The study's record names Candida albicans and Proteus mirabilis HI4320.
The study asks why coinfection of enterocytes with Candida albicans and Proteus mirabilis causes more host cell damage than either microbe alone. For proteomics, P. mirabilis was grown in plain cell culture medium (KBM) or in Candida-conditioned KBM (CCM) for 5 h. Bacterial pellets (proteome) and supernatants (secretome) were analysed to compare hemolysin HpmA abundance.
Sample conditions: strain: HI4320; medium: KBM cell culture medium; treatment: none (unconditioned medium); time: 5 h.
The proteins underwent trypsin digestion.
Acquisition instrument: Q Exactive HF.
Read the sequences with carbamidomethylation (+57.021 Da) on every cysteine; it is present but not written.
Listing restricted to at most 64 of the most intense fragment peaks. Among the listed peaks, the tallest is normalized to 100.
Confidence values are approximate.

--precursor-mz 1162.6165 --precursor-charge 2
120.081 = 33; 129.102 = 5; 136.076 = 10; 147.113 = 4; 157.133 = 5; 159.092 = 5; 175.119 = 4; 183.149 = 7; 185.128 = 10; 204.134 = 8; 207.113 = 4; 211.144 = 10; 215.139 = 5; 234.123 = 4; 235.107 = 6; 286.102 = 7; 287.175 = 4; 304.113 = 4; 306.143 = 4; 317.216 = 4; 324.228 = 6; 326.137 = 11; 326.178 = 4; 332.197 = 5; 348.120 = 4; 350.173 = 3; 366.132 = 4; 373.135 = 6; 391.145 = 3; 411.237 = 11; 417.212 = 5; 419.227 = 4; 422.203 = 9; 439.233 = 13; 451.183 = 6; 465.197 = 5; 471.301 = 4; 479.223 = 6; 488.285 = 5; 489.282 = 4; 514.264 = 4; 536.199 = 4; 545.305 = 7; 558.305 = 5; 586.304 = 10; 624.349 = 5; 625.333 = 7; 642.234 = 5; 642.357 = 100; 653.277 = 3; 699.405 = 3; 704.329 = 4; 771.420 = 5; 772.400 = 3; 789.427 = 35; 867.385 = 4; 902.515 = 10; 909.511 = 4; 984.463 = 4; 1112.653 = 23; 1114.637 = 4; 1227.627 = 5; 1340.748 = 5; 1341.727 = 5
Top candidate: LAFSTDSYVIDPIIFPGGNIGK (confidence 99%)
Monoisotopic mass: 2323.2100 Da
Error: +3.6 ppm
Explained intensity: 73%
Bonds covered: 13 of 21
From protein: Hydrogenase formation protein (hypE, B4F2X6)
Protein positions: 56-77
Neutral mass: 2323.218 Da
Fragment assignments:
120.081 = 33 (Imm-F); 129.102 = 5 (y1-H2O); 136.076 = 10 (Imm-Y); 147.113 = 4 (y1); 157.133 = 5 (a2); 159.092 = 5 (?); 175.119 = 4 (?); 183.149 = 7 (int(PI-CO)); 185.128 = 10 (b2); 204.134 = 8 (y2); 207.113 = 4 (int(FS-CO)); 211.144 = 10 (int(PI)); 215.139 = 5 (?); 234.123 = 4 (?); 235.107 = 6 (int(FS)); 286.102 = 7 (int(STD-H2O)); 287.175 = 4 (?); 304.113 = 4 (int(STD)); 306.143 = 4 (int(AFS)); 317.216 = 4 (y3); 324.228 = 6 (int(PII)); 326.137 = 11 (?); 326.178 = 4 (?); 332.197 = 5 (b3); 348.120 = 4 (int(DSY-H2O)); 350.173 = 3 (int(SYV)); 366.132 = 4 (int(DSY)); 373.135 = 6 (?); 391.145 = 3 (int(STDS)); 411.237 = 11 (?); 417.212 = 5 (?); 419.227 = 4 (b4); 422.203 = 9 (?); 439.233 = 13 (int(PGGNI)); 451.183 = 6 (int(FSTD)); 465.197 = 5 (int(DSYV)); 471.301 = 4 (?); 479.223 = 6 (?); 488.285 = 5 (y5); 489.282 = 4 (?); 514.264 = 4 (?); 536.199 = 4 (?); 545.305 = 7 (y6); 558.305 = 5 (?); 586.304 = 10 (?); 624.349 = 5 (?); 625.333 = 7 (y7-NH3); 642.234 = 5 (?); 642.357 = 100 (y7); 653.277 = 3 (?); 699.405 = 3 (?); 704.329 = 4 (b7-H2O); 771.420 = 5 (?); 772.400 = 3 (y8-NH3); 789.427 = 35 (y8); 867.385 = 4 (b8-H2O); 902.515 = 10 (y9); 909.511 = 4 (?); 984.463 = 4 (b9); 1112.653 = 23 (y11); 1114.637 = 4 (?); 1227.627 = 5 (?); 1340.748 = 5 (y13); 1341.727 = 5 (?)